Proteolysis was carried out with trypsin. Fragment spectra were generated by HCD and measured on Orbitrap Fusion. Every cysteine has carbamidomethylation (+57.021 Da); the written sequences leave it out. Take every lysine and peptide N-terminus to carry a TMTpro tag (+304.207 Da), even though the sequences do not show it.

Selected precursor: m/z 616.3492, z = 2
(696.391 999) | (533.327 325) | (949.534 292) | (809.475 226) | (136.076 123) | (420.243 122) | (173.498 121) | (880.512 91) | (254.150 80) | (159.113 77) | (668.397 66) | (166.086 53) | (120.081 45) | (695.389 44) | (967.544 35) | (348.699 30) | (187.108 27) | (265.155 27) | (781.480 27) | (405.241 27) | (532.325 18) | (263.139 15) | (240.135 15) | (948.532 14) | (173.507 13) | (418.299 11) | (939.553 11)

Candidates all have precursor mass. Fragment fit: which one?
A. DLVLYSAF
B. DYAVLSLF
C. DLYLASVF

C
Series b and y, matched ions: 3 for A, 2 for B and 8 for C.

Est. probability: 99%
Assignments: 166.086 (y1 +F) | 265.155 (y2 +V) | 420.243 (b1 +D) | 533.327 (b2 +L) | 696.391 (b3 +Y) | 809.475 (b4 +L) | 880.512 (b5 +A) | 967.544 (b6 +S) | 949.534 (b6-H2O) | 668.397 (a3) | 781.480 (a4) | 939.553 (a6) | 159.113 (internal SV-CO) | 187.108 (internal SV) | 120.081 (immonium F) | 136.076 (immonium Y)